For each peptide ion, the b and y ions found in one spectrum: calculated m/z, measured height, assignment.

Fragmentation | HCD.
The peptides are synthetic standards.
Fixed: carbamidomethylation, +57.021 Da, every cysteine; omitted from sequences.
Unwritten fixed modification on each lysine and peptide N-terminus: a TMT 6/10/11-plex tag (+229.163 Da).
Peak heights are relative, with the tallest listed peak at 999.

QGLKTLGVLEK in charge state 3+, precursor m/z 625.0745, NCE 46
358.229 699 b1+
359.239 90 y4++
376.276 999 y1+
415.250 699 b2+
443.300 310 b4++
493.824 410 b5++
505.318 529 y2+
528.334 539 b3+
550.366 260 b6++
578.876 699 b7++
618.402 569 y3+
628.411 210 b8++
717.471 180 y4+
758.497 130 y10++
774.492 599 y5+
885.592 110 b4+
887.576 250 y6+
988.624 160 y7+
1156.745 100 b7+

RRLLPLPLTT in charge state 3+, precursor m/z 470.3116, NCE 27
120.066 160 y1+
221.113 140 y2+
431.250 10 y4+
489.842 350 b6++
538.369 80 b7++
594.911 999 b8++
645.435 340 b9++

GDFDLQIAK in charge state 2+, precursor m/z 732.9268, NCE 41
287.192 70 b1+
376.276 270 y1+
402.219 450 b2+
447.313 300 y2+
549.287 80 b3+
560.397 160 y3+
664.314 999 b4+
688.456 80 y4+
777.398 240 b5+
801.540 120 y5+
905.457 470 b6+
916.567 30 y6+
1018.541 100 b7+
1063.635 40 y7+
1089.578 50 b8+

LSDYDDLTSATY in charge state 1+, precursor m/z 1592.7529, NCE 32
343.254 110 b1+
430.286 60 b2+
545.313 410 b3+
708.377 80 b4+
823.404 390 b5+
938.430 999 b6+
1051.515 290 b7+
1152.562 200 b8+
1239.594 150 b9+
1310.631 140 b10+
1411.679 80 b11+

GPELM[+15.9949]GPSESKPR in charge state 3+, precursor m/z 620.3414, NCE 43
175.119 200 y1+
272.172 350 y2+
287.192 400 b1+
315.218 60 y3++
358.734 220 y4++
384.244 50 b2+
423.256 50 y5++
466.772 20 y6++
513.287 999 b3+
515.298 210 y7++
543.809 180 y8++
626.371 420 b4+
629.430 20 y3+
716.462 110 y4+
773.406 20 b5+
830.428 30 b6+
845.504 40 y5+
932.536 80 y6+
1029.589 90 y7+
1086.610 160 y8+

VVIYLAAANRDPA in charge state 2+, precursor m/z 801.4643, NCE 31
187.108 100 y2+
302.135 40 y3+
329.239 360 b1+
428.307 270 b2+
541.391 200 b3+
572.279 20 y5+
643.316 40 y6+
650.901 160 b10++
704.454 120 b4+
708.414 999 b11++
714.353 90 y7+
785.390 140 y8+
817.539 120 b5+
888.576 120 b6+
898.474 100 y9+
959.613 60 b7+
1030.650 30 b8+
1061.537 200 y10+
1174.621 180 y11+
1273.690 230 y12+